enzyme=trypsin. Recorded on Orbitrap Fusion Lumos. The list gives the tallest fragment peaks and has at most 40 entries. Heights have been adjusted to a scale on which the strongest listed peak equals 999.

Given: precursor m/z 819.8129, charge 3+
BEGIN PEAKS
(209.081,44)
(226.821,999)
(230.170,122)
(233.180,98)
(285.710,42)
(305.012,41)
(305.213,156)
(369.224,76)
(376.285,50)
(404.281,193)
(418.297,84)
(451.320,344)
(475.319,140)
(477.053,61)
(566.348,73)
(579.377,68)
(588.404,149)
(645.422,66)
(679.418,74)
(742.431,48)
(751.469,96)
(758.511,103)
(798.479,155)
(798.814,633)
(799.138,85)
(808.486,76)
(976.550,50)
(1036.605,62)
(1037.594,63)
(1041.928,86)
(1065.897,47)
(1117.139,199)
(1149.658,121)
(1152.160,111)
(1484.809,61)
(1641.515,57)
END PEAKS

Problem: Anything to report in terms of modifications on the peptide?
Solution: Yes (a TMTpro tag on the N-terminus, oxidation on M10, a TMTpro tag on K11 and a TMTpro tag on K13).

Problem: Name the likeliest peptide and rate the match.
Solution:
* [+304.2071]-VALYGIDYLM[+15.9949]K[+304.2071]DK[+304.2071] | 99%

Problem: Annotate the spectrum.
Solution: 451.320 -> y1; 404.281 -> b1; 305.213 -> tag ion; 798.479 -> precursor-CH4SO^3; 588.404 -> b3; 475.319 -> b2; 751.469 -> b4; 808.486 -> b5; 566.348 -> y2; 1036.605 -> b7; 376.285 -> a1

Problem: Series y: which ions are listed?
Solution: y1 and y2.

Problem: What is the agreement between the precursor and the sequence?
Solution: The m/z calculates to 819.8130, so the error is -0.1 ppm.